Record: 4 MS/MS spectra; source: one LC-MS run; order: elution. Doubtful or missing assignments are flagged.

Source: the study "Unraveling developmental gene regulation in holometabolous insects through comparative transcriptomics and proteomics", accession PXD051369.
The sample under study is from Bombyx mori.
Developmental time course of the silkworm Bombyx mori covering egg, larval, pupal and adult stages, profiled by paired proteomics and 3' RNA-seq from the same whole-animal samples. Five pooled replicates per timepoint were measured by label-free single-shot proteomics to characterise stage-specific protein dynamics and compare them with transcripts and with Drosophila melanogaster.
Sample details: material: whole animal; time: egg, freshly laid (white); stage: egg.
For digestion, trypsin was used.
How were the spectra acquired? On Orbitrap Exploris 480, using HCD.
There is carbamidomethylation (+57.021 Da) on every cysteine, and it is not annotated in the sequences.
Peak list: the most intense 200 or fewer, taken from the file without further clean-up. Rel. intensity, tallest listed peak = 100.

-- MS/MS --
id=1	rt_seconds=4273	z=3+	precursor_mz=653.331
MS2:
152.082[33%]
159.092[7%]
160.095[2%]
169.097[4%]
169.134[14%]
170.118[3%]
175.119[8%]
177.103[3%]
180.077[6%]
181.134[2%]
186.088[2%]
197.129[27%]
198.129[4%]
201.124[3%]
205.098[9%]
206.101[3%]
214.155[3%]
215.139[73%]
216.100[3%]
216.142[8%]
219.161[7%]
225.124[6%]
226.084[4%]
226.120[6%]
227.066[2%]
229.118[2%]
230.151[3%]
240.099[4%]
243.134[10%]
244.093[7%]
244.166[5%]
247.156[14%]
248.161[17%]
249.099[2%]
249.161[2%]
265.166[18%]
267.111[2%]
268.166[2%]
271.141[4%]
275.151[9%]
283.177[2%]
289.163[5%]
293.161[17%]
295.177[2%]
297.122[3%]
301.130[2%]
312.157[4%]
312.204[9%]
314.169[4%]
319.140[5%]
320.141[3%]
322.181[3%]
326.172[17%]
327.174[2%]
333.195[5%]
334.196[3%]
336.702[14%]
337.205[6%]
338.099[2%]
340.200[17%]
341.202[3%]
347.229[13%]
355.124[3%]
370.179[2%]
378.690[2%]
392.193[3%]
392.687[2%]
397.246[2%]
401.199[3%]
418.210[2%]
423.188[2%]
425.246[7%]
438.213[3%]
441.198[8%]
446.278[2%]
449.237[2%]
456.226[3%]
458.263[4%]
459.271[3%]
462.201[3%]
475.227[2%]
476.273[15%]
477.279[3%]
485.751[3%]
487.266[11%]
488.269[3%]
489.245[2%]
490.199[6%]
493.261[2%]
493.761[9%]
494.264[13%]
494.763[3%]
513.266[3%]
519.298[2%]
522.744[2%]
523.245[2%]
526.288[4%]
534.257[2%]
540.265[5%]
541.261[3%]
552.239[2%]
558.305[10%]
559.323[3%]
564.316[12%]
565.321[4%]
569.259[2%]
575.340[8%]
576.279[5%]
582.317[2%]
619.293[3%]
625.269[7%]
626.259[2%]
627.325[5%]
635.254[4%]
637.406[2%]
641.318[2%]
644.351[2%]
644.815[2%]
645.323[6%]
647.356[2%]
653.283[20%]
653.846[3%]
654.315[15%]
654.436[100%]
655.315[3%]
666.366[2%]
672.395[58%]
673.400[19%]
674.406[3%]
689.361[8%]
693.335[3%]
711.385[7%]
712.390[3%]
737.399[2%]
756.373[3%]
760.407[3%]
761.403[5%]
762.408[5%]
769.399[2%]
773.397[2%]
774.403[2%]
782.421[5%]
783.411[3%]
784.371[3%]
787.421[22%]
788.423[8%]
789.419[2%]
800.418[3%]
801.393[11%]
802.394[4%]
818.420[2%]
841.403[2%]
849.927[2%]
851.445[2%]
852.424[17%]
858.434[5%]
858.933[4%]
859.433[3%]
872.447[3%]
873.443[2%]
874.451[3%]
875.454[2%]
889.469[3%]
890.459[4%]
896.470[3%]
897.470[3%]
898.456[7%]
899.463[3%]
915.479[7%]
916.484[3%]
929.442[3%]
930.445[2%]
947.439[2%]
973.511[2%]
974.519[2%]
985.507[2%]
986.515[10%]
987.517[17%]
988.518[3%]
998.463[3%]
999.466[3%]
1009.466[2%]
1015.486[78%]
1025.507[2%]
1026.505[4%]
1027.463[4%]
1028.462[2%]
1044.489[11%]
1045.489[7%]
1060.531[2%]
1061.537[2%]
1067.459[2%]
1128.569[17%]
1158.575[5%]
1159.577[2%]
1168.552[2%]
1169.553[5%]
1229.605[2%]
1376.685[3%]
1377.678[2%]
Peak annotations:
- 248.161: y2
- 347.229: y3
- 476.273: y4
- 575.340: y5
- 672.395: y6
- 336.702: y6 2+
- 787.421: y7
- 915.479: y8
- 1158.575: y10
- 1229.605: y11
- 1376.685: y12
- 858.434: y14 2+
- 243.134: b2
- 582.317: b4
- 800.418: b6
- 230.151: y2-H2O
- 458.263: y4-H2O
- 769.399: y7-H2O
- 897.470: y8-H2O
- 898.456: y8-NH3
- 449.237: y8-H2O 2+
- 1026.505: y9-H2O
- 801.393: y13-NH3 2+
- 849.927: y14-NH3 2+
- 225.124: b2-H2O
- 322.181: b3-H2O
- 782.421: b6-H2O
- 1025.507: b8-H2O
- 215.139: a2
- 312.157: DPV internal
- 326.172: PVE internal
- 441.198: DPVE internal
- 462.201: FANE internal
- 526.288: PVEVT internal
- 216.142: a2 isotope
- 327.174: PVE internal isotope
- 337.205: y6 2+ isotope
- 477.279: y4 isotope
- 673.400: y6 isotope
- 674.406: y6 2nd isotope
- 788.423: y7 isotope
- 858.933: y14 2+ isotope
- 859.433: y14 2+ 2nd isotope
- 899.463: y8-NH3 isotope
- 916.484: y8 isotope
- 1159.577: y10 isotope
- 1377.678: y12 isotope
Top candidate: ELPK[Glutaryl]FANEQDPVEVTK [highly likely]
Bond coverage: 11 of 15; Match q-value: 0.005

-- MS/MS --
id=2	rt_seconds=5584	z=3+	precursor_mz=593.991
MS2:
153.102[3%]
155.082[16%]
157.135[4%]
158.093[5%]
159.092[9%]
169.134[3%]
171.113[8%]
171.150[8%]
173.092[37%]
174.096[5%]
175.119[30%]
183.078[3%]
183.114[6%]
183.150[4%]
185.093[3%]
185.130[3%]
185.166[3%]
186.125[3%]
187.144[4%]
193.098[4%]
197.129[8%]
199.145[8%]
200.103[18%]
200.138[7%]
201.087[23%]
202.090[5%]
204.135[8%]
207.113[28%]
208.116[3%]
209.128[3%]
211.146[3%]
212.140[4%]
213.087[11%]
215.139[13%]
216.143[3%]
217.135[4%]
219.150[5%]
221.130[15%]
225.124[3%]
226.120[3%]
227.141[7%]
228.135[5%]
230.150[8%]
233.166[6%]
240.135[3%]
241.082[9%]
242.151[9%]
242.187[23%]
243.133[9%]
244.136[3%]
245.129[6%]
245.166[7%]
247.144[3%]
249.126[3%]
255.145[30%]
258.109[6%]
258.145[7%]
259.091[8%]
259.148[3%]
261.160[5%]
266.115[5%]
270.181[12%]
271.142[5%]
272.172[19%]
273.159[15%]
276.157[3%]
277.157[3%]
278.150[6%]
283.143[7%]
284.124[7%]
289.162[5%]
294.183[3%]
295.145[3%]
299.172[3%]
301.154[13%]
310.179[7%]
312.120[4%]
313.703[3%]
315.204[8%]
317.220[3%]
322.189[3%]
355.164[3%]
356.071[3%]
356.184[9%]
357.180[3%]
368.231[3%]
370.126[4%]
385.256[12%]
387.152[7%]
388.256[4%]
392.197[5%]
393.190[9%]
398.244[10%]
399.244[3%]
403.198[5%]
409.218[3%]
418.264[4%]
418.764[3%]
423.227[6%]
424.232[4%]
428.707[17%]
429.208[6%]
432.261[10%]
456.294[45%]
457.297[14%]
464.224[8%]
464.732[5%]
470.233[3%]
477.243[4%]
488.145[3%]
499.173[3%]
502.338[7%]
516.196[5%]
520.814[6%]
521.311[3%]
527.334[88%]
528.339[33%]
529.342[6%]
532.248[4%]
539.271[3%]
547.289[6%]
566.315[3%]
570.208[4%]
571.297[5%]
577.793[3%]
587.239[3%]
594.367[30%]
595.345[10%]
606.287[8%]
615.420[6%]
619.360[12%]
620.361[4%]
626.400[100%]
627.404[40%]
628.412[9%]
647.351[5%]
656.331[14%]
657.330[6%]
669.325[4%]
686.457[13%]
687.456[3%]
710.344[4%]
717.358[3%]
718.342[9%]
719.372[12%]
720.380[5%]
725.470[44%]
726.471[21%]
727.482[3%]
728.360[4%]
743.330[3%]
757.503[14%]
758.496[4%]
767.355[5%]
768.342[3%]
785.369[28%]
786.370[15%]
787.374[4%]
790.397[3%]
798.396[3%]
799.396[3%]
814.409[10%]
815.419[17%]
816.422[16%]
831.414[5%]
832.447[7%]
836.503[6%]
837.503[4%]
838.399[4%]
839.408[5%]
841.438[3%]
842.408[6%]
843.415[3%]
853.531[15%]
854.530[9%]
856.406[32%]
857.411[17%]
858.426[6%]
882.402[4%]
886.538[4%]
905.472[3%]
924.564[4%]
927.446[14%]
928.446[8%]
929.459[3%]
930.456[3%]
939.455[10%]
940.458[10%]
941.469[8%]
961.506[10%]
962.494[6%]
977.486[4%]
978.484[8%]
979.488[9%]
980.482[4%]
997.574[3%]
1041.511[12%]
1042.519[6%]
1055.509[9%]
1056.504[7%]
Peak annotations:
- 175.119: y1
- 272.172: y2
- 385.256: y3
- 456.294: y4
- 527.334: y5
- 626.400: y6
- 313.703: y6 2+
- 725.470: y7
- 853.531: y8
- 924.564: y9
- 270.181: b2
- 398.244: b3
- 656.331: b5
- 785.369: b6
- 393.190: b6 2+
- 856.406: b7
- 428.707: b7 2+
- 927.446: b8
- 464.224: b8 2+
- 1055.509: b9
- 577.793: b10 2+
- 158.093: y1-NH3
- 255.145: y2-NH3
- 368.231: y3-NH3
- 836.503: y8-NH3
- 767.355: b6-H2O
- 768.342: b6-NH3
- 838.399: b7-H2O
- 242.187: a2
- 157.135: AL-CO internal
- 171.113: VA internal
- 171.150: VV-CO internal
- 173.092: EA-CO internal
- 183.078: EA-H2O internal
- 183.150: LP-CO internal
- 185.130: AL internal
- 199.145: VV internal
- 200.103: AQ internal
- 200.138: QV-CO internal
- 201.087: EA internal
- 211.146: LP internal
- 228.135: QV internal
- 242.151: IQ internal
- 258.109: QE internal
- 271.142: AAQ internal
- 299.172: AQV internal
- 387.152: QEE internal
- 516.196: QEEE internal
- 174.096: EA-CO internal isotope
- 202.090: EA internal isotope
- 399.244: b3 isotope
- 429.208: b7 2+ isotope
- 457.297: y4 isotope
- 528.339: y5 isotope
- 529.342: y5 2nd isotope
- 627.404: y6 isotope
- 628.412: y6 2nd isotope
- 657.330: b5 isotope
- 726.471: y7 isotope
- 786.370: b6 isotope
- 787.374: b6 2nd isotope
- 837.503: y8-NH3 isotope
- 854.530: y8 isotope
- 857.411: b7 isotope
- 928.446: b8 isotope
- 1056.504: b9 isotope
Top candidate: K[Formyl]IQEEEAAQVVAALPR [about even]; or [Formyl]-KIQEEEAAQVVAALPR [less likely]

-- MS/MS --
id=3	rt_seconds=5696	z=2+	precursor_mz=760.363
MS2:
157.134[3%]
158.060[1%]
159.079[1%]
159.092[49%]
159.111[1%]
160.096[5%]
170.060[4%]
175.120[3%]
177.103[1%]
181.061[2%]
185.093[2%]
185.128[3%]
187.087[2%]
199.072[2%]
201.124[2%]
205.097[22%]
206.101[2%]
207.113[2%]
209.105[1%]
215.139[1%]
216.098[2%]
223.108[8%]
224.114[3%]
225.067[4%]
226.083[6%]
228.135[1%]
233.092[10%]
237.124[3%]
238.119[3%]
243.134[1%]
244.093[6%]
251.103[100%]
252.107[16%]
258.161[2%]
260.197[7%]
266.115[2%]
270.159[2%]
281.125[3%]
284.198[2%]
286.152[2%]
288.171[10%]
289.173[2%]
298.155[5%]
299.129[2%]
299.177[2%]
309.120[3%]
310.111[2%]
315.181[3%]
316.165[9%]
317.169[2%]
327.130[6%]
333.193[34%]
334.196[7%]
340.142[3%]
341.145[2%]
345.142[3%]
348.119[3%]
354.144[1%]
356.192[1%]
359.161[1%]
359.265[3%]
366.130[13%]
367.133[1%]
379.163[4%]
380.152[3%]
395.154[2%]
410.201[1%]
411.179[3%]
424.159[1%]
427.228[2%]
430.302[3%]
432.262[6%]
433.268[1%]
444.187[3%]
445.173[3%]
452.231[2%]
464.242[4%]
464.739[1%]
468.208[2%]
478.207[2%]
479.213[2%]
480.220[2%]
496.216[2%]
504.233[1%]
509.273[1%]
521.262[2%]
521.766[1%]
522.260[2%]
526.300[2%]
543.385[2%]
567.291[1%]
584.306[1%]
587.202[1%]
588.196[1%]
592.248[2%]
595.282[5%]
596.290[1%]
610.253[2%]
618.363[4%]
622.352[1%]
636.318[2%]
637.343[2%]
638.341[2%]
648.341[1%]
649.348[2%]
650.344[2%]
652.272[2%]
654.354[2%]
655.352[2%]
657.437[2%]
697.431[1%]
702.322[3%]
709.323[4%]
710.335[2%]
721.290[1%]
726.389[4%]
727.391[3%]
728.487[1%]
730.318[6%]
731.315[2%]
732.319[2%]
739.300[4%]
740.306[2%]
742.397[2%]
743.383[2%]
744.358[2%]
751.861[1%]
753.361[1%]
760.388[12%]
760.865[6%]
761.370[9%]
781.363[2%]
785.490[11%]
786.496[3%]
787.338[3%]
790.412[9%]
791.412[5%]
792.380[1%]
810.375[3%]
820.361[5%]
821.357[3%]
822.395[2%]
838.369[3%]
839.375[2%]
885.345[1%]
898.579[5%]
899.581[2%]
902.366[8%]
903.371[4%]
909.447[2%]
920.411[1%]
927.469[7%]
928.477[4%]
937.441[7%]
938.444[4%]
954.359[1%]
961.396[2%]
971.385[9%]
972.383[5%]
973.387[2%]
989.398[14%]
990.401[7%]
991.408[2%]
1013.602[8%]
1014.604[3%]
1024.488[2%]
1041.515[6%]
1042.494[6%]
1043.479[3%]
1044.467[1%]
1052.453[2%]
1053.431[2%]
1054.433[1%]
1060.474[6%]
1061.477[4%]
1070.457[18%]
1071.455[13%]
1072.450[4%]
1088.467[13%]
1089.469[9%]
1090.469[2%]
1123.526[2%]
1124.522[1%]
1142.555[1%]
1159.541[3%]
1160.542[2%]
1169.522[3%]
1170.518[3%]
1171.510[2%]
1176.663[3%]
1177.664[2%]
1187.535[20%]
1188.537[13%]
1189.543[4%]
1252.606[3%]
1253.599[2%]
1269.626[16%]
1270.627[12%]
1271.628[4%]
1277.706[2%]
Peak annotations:
- 333.193: y2
- 432.262: y3
- 618.363: y5
- 790.412: y7
- 927.469: y8
- 464.242: y8 2+
- 1041.515: y9
- 521.262: y9 2+
- 1269.626: y11
- 251.103: b2
- 366.130: b3
- 479.213: b4
- 730.318: b6
- 787.338: b7
- 902.366: b8
- 989.398: b9
- 1088.467: b10
- 1187.535: b11
- 315.181: y2-H2O
- 316.165: y2-NH3
- 1024.488: y9-NH3
- 1252.606: y11-NH3
- 233.092: b2-H2O
- 348.119: b3-H2O
- 885.345: b8-NH3
- 971.385: b9-H2O
- 1070.457: b10-H2O
- 1169.522: b11-H2O
- 1170.518: b11-NH3
- 223.108: a2
- 702.322: a6
- 1060.474: a10
- 1159.541: a11
- 228.135: IN internal
- 359.161: GDSV internal
- 424.159: NHGD internal
- 480.220: DINH internal
- 159.092: immonium W
- 160.096: immonium W isotope
- 224.114: a2 isotope
- 252.107: b2 isotope
- 317.169: y2-NH3 isotope
- 334.196: y2 isotope
- 367.133: b3 isotope
- 433.268: y3 isotope
- 521.766: y9 2+ isotope
- 731.315: b6 isotope
- 732.319: b6 2nd isotope
- 791.412: y7 isotope
- 903.371: b8 isotope
- 928.477: y8 isotope
- 972.383: b9-H2O isotope
- 973.387: b9-H2O 2nd isotope
- 990.401: b9 isotope
- 991.408: b9 2nd isotope
- 1061.477: a10 isotope
- 1071.455: b10-H2O isotope
- 1072.450: b10-H2O 2nd isotope
- 1089.469: b10 isotope
- 1090.469: b10 2nd isotope
- 1160.542: a11 isotope
- 1188.537: b11 isotope
- 1189.543: b11 2nd isotope
- 1270.627: y11 isotope
- 1271.628: y11 2nd isotope
Top candidate: EVDINHGDSVVWK and a sodium ion in place of a proton (+21.982 Da), position not fixed by the fragments [highly likely]

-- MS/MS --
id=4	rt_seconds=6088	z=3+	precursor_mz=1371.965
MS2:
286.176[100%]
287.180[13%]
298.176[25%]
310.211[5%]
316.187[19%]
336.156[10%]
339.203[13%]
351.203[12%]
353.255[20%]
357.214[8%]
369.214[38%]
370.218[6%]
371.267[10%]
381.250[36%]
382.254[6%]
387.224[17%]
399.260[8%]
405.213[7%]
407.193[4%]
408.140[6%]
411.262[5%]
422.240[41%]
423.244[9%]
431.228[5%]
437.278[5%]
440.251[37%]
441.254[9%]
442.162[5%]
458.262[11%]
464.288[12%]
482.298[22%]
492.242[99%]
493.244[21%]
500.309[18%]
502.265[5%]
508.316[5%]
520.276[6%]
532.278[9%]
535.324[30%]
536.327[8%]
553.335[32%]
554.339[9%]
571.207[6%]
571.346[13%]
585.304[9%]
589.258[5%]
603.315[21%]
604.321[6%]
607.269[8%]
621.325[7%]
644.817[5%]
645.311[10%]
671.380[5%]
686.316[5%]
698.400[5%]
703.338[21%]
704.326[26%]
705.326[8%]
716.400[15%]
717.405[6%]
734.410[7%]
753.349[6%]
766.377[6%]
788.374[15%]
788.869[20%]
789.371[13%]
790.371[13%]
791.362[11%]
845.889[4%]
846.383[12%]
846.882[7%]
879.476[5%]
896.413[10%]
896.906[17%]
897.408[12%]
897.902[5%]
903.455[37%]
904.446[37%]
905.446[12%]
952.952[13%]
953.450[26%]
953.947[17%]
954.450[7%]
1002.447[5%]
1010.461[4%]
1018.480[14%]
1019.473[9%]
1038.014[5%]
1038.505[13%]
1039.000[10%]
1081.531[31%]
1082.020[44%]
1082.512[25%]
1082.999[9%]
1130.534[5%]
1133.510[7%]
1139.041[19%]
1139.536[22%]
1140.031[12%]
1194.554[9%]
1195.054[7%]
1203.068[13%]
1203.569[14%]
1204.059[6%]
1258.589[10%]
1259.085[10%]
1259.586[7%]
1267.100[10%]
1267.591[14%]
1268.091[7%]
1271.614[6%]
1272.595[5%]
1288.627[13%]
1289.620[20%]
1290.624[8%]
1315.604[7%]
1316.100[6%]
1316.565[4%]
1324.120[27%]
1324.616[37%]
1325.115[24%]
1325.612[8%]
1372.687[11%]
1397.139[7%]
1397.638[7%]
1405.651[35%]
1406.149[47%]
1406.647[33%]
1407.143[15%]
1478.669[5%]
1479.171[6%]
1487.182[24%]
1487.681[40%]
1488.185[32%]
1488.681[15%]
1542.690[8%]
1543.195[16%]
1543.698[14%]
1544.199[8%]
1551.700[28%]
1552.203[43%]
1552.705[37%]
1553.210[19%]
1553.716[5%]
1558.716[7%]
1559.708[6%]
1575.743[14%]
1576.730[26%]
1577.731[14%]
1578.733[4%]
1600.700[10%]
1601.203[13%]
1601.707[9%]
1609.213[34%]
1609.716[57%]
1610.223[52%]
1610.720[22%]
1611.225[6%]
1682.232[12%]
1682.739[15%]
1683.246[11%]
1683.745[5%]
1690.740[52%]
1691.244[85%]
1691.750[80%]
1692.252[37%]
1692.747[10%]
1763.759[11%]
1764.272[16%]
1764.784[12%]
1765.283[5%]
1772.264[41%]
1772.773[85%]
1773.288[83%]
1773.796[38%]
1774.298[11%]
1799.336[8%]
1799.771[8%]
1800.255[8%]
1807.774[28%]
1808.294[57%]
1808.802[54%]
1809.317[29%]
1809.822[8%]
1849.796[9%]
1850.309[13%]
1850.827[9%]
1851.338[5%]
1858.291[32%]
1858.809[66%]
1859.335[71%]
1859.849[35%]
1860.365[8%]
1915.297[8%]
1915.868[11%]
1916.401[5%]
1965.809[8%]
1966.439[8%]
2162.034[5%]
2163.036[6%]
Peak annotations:
- 405.213: y3
- 492.242: y4
- 607.269: y5
- 704.326: y6
- 791.362: y7
- 904.446: y8
- 1133.510: y10
- 1289.620: y11
- 645.311: y11 2+
- 753.349: y13 2+
- 1576.730: y14
- 788.869: y14 2+
- 846.383: y15 2+
- 896.906: y16 2+
- 953.450: y17 2+
- 1038.505: y19 2+
- 1082.020: y20 2+
- 1139.041: y21 2+
- 1203.068: y22 2+
- 1267.100: y23 2+
- 1324.120: y24 2+
- 1405.651: y25 2+
- 1487.182: y26 2+
- 1551.700: y27 2+
- 1609.213: y28 2+
- 1690.740: y29 2+
- 1772.264: y30 2+
- 1807.774: y31 2+
- 286.176: b3
- 399.260: b4
- 500.309: b5
- 571.346: b6
- 734.410: b7
- 589.258: y5-H2O
- 686.316: y6-H2O
- 1002.447: y9-NH3
- 1271.614: y11-H2O
- 1272.595: y11-NH3
- 1558.716: y14-H2O
- 1130.534: y21-NH3 2+
- 1194.554: y22-NH3 2+
- 1258.589: y23-NH3 2+
- 1315.604: y24-NH3 2+
- 1397.139: y25-NH3 2+
- 1478.669: y26-NH3 2+
- 1542.690: y27-H2O 2+
- 1600.700: y28-NH3 2+
- 1682.232: y29-NH3 2+
- 1763.759: y30-NH3 2+
- 1849.796: y32-NH3 2+
- 381.250: b4-H2O
- 482.298: b5-H2O
- 553.335: b6-H2O
- 716.400: b7-H2O
- 879.476: b8-H2O
- 371.267: a4
- 298.176: LSP internal
- 316.187: TIT internal
- 336.156: TAY internal
- 387.224: TITA internal
- 408.140: YDE internal
- 442.162: YYD internal
- 571.207: YYDE internal
- 287.180: b3 isotope
- 382.254: b4-H2O isotope
- 493.244: y4 isotope
- 554.339: b6-H2O isotope
- 705.326: y6 isotope
- 717.405: b7-H2O isotope
- 789.371: y14 2+ isotope
- 846.882: y15 2+ isotope
- 897.408: y16 2+ isotope
- 897.902: y16 2+ 2nd isotope
- 905.446: y8 isotope
- 953.947: y17 2+ isotope
- 954.450: y17 2+ 2nd isotope
- 1039.000: y19 2+ isotope
- 1082.512: y20 2+ isotope
- 1139.536: y21 2+ isotope
- 1140.031: y21 2+ 2nd isotope
- 1195.054: y22-NH3 2+ isotope
- 1203.569: y22 2+ isotope
- 1259.085: y23-NH3 2+ isotope
- 1259.586: y23-NH3 2+ 2nd isotope
- 1290.624: y11 isotope
- 1316.100: y24-NH3 2+ isotope
- 1324.616: y24 2+ isotope
- 1325.115: y24 2+ 2nd isotope
- 1325.612: y24 2+ 3rd isotope
- 1397.638: y25-NH3 2+ isotope
- 1406.149: y25 2+ isotope
- 1406.647: y25 2+ 2nd isotope
- 1407.143: y25 2+ 3rd isotope
- 1479.171: y26-NH3 2+ isotope
- 1487.681: y26 2+ isotope
- 1488.185: y26 2+ 2nd isotope
- 1488.681: y26 2+ 3rd isotope
- 1543.195: y27-H2O 2+ isotope
- 1543.698: y27-H2O 2+ 2nd isotope
- 1544.199: y27-H2O 2+ 3rd isotope
- 1552.203: y27 2+ isotope
- 1552.705: y27 2+ 2nd isotope
- 1553.210: y27 2+ 3rd isotope
- 1559.708: y14-H2O isotope
- 1577.731: y14 isotope
- 1578.733: y14 2nd isotope
- 1601.203: y28-NH3 2+ isotope
- 1601.707: y28-NH3 2+ 2nd isotope
- 1609.716: y28 2+ isotope
- 1610.223: y28 2+ 2nd isotope
- 1610.720: y28 2+ 3rd isotope
- 1682.739: y29-NH3 2+ isotope
- 1683.246: y29-NH3 2+ 2nd isotope
- 1683.745: y29-NH3 2+ 3rd isotope
- 1691.244: y29 2+ isotope
- 1691.750: y29 2+ 2nd isotope
- 1692.252: y29 2+ 3rd isotope
- 1764.272: y30-NH3 2+ isotope
- 1764.784: y30-NH3 2+ 2nd isotope
- 1765.283: y30-NH3 2+ 3rd isotope
- 1772.773: y30 2+ isotope
- 1773.288: y30 2+ 2nd isotope
- 1773.796: y30 2+ 3rd isotope
- 1850.309: y32-NH3 2+ isotope
Top candidate: ALTITAYYDEYYNQQNSGILTDATDRNDLSPN[Deamidated]SETR [highly likely]
Bond coverage: 28 of 35; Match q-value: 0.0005